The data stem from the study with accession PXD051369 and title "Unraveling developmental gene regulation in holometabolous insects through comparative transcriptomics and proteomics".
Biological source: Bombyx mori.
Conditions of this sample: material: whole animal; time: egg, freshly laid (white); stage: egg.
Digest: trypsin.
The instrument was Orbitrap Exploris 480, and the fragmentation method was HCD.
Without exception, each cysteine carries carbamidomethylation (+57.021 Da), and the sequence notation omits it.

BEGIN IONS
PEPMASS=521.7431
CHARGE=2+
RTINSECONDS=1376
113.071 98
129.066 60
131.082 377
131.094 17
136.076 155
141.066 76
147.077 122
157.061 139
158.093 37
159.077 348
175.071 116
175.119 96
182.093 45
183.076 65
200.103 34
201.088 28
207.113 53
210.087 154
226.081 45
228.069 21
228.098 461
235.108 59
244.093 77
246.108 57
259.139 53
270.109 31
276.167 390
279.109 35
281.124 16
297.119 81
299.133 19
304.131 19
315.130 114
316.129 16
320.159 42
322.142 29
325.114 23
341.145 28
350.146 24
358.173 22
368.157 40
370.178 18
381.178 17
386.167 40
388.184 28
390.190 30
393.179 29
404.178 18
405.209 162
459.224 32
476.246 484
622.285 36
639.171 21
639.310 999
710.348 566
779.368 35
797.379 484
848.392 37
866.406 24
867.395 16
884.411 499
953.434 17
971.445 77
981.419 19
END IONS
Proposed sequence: ASSSAYAETR
Estimated confidence: confident
Molecular formula: C42H67N13O18
Error: -1.0 ppm
Matched intensity: 86%
Backbone bonds with an ion: 9 of 9
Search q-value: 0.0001
Precursor neutral mass: 1041.472 Da
Residues the ladder does not order: none
Fragment assignments: 175.12 is y1+, 276.17 is y2+, 405.21 is y3+, 476.25 is y4+, 639.31 is y5+, 320.16 is y5++, 710.35 is y6+, 797.38 is y7+, 884.41 is y8+, 971.45 is y9+, 159.08 is b2+, 246.11 is b3+, 404.18 is b5+, 158.09 is y1-NH3+, 259.14 is y2-NH3+, 388.18 is y3-NH3+, 459.22 is y4-NH3+, 622.29 is y5-NH3+, 779.37 is y7-H2O+, 390.19 is y7-H2O++, 866.41 is y8-H2O+, 953.43 is y9-H2O+, 141.07 is b2-H2O+, 228.10 is b3-H2O+, 315.13 is b4-H2O+, 386.17 is b5-H2O+, 131.08 is a2+, 147.08 is internal SS-CO, 157.06 is internal SS-H2O, 175.07 is internal SS, 183.08 is internal AE-H2O, 201.09 is internal AE, 207.11 is internal AY-CO, 235.11 is internal AY, 304.13 is internal SAY-H2O, 322.14 is internal SAY, 393.18 is internal SAYA, 136.08 is imm Y